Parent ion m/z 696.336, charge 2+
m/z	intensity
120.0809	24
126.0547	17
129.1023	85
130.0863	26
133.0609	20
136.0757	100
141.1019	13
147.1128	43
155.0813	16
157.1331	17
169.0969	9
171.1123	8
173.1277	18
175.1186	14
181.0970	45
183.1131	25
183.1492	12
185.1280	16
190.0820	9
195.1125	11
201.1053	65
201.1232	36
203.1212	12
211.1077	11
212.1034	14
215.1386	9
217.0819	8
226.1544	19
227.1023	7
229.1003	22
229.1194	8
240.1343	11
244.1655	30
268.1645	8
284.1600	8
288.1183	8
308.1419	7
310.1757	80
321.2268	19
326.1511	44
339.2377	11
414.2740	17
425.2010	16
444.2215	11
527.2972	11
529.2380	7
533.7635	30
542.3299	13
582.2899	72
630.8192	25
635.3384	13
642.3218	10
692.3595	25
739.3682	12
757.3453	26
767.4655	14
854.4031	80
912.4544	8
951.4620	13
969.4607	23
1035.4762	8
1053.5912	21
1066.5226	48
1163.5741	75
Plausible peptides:
- MPPPGGYGPIDYK: 99%
Mods: none
Chemical formula: C65H94N14O18S
Calculated mass: 1390.6591 Da
Bond coverage: 10 of 12
Protein: NADH dehydrogenase [ubiquinone] 1 alpha subcomplex subunit 13 (Ndufa13, Q9ERS2)
Species: Mus musculus
Cleavage: one end was not made by the enzyme
Annotated peaks:
| m/z | ion |
|---|---|
| 136.0757 | immonium Y |
| 129.1023 | y1-18 |
| 310.1757 | y2 |
| 1163.5741 | y11 |
| 582.2899 | y11(2+) |
| 201.1053 | a2 |
| 1066.5226 | y10 |
| 326.1511 | b3 |
| 147.1128 | y1 |
| 201.1232 | ID-28 internal |
| 533.7635 | y10(2+) |
| 130.0863 | y1-17 |
| 757.3453 | b8 |
| 630.8192 | y12(2+) |
| 692.3595 | y6 |
| 969.4607 | y9 |
| 229.1003 | b2 |
| 425.2010 | y3 |
| 155.0813 | PG internal |
| 212.1034 | PGG internal |
| 951.4620 | y9-18 |
| 635.3384 | y5 |
| 195.1125 | PP internal |
| 229.1194 | ID internal |
| 268.1645 | GPI internal |
| 912.4544 | y8 |
| 529.2380 | PPGGYG internal |
| 308.1419 | b3-18 |

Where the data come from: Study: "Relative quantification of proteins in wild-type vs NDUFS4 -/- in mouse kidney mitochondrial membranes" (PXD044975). Derived from Mus musculus. Experimental condition: material: kidney mitochondrial membranes; genotype: wild type; health: healthy; time: age 4-5 weeks. For digestion, trypsin was used. Acquired on Q Exactive HF with HCD.